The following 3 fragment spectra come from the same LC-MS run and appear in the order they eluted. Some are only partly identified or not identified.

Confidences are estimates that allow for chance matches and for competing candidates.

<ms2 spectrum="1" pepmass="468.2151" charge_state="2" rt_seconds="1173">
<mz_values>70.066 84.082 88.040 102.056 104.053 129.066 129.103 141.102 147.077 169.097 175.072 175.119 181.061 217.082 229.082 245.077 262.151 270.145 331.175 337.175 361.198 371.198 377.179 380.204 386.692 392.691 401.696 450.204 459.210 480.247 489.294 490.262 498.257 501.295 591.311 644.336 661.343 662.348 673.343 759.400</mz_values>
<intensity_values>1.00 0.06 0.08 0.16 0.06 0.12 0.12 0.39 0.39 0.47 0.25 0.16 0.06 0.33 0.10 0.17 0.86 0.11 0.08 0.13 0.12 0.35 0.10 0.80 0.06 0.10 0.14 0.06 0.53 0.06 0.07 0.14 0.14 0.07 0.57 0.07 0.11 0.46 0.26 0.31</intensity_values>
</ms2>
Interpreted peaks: -
Putative IDs: unidentified
Neutral mass: 934.416 Da

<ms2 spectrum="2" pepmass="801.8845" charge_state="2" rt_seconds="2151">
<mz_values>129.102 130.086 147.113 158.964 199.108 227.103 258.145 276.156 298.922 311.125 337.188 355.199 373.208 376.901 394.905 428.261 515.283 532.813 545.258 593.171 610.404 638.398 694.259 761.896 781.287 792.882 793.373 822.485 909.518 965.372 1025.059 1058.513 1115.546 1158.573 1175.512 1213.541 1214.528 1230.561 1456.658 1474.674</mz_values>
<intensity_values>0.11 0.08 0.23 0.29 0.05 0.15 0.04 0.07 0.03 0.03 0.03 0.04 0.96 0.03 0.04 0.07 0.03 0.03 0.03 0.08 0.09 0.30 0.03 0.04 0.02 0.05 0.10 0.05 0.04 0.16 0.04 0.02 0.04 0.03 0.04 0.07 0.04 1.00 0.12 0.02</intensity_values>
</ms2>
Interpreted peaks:
147.113,y1
276.156,y2
373.208,y3
545.258,y5
694.259,y6
781.287,y7
965.372,y9
1175.512,y11
428.261,b4
638.398,b6
822.485,b8
909.518,b9
1058.513,b10
1230.561,b12
1456.658,b14
129.102,y1-H2O
130.086,y1-NH3
258.145,y2-H2O
355.199,y3-H2O
1213.541,b12-NH3
610.404,a6
792.882,parent-H2O++
793.373,parent-NH3++
199.108,internal PE-CO
227.103,internal PE
593.171,internal PSSC[+45.9877]GD
Putative IDs:
1) RLSAPLPSSC[+45.9877]GDPEK, 90%
Neutral mass: 1601.754 Da

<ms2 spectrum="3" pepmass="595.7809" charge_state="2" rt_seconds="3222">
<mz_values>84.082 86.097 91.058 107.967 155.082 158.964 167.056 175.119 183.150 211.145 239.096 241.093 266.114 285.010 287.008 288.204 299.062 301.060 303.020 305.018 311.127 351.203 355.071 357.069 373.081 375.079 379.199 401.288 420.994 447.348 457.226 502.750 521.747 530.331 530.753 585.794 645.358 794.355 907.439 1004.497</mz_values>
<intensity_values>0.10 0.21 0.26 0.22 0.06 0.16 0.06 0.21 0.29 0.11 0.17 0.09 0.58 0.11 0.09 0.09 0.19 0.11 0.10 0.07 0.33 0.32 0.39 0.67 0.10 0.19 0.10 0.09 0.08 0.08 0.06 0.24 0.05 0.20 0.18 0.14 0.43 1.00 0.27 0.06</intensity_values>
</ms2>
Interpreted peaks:
175.119,y1
288.204,y2
401.288,y3
530.331,y4
645.358,y5
794.355,y6
907.439,y7
1004.497,y8
502.750,y8++
266.114,b3-H2O
379.199,b4-H2O
155.082,internal GP
183.150,internal PL-CO
211.145,internal PL
86.097,immonium L/I
Putative IDs:
1) EGPLC[+45.9877]DELIR, 90%
Neutral mass: 1189.547 Da

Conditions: The analysed material came from Homo sapiens. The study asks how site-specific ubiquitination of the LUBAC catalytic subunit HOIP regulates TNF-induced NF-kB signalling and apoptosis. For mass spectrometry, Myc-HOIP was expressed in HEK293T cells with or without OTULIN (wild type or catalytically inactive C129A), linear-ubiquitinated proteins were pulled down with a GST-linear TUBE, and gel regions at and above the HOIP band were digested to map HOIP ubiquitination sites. Experimental condition: strain: HEK293T; material: cells; extract: GST-linear TUBE pulldown, in-gel tryptic digest. The sample was digested using trypsin. The fragmentation method was HCD, and the measurements were made on Q Exactive.